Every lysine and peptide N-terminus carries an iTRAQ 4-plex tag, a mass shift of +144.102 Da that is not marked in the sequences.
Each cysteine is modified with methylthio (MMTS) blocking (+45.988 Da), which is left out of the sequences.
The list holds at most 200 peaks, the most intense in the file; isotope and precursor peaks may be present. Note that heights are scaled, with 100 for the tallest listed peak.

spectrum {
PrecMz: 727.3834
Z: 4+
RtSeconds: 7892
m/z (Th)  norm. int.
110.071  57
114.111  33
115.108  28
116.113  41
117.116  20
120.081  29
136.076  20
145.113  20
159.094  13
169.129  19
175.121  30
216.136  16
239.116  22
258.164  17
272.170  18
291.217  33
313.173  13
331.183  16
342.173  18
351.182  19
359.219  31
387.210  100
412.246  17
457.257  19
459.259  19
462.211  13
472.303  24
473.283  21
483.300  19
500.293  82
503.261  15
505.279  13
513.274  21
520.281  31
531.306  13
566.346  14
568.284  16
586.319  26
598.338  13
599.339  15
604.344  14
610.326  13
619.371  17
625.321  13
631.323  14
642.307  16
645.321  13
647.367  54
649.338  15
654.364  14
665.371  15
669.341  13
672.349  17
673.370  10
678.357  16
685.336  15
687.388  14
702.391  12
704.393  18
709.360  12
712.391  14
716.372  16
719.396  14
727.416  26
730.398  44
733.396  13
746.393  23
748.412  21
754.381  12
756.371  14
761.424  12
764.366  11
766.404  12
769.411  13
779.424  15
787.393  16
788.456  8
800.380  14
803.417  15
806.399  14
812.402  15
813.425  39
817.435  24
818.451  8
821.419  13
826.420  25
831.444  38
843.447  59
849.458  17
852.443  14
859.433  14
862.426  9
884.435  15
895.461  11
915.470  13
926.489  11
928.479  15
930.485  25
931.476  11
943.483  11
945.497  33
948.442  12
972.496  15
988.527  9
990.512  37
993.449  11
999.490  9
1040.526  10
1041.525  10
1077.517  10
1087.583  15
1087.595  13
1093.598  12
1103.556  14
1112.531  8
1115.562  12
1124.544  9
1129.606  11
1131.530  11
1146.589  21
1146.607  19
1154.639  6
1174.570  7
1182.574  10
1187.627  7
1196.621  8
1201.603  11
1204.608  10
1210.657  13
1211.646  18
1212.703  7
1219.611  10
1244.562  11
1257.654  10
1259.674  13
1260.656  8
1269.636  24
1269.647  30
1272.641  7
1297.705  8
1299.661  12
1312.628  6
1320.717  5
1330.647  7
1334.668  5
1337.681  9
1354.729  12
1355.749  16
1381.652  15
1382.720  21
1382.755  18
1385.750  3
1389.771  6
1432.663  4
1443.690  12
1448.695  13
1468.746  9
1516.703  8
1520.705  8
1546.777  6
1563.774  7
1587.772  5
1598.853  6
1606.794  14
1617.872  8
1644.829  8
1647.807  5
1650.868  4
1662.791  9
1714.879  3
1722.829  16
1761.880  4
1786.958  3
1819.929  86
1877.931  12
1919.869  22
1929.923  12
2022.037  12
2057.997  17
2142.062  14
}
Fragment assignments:
y1 +R: 175.12
y4 +LMT: 520.28
y5 +E: 649.34
y6 +P: 746.39
y7 +P: 843.45
y8 +F: 990.51
y9 +R: 1146.61
y10(2+) +D: 631.32
y14(2+): 812.40
y16 +PV: 1819.93
y18 +HT: 2058.00
y22(2+): 1260.66
b3 +AGN: 387.21
b4 +I: 500.29
b5 +F: 647.37
b6 +T: 748.41
b7 +T: 849.46
b9 +HT: 1087.58
y4-17: 503.26
y7-17: 826.42
y8-18: 972.50
y9-17: 1129.61
y12-17: 1448.70
y14-17: 1606.79
y19-17: 2142.06
y24-17(2+): 1337.68
b6-18: 730.40
b7-18: 831.44
b13-18(2+): 712.39
a3: 359.22
a4: 472.30
a5: 619.37
internal TH: 239.12
internal PPELM: 568.28
immonium H: 110.07
immonium F: 120.08
reporter ion: 114.11
reporter ion: 115.11
reporter ion: 116.11
reporter ion: 117.12
Best hit: AGNIFTTHTPVSAGFDRFPPELMTR (0.99)
Modified residues: only the fixed ones | Precursor mass error: +13.0 ppm | Protein match: Alpha-glucan family phosphorylase (DN052_00435, A0A2W1KGM1) | Order taken from the database: A1-N3, H8-T9, P10-V11, S12-F15, L22-T24

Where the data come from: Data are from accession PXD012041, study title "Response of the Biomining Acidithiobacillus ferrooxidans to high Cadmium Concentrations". The sample analysed here came from Acidithiobacillus ferrooxidans ATCC 53993. Conditions of this sample: strain: ATCC 53993; material: cells; itraq mix: control (114), adapted to 100 mM CdSO4 (115), 60 min shock in 75 mM CdSO4 (116). The peptides result from digestion with trypsin. Run on TripleTOF 5600.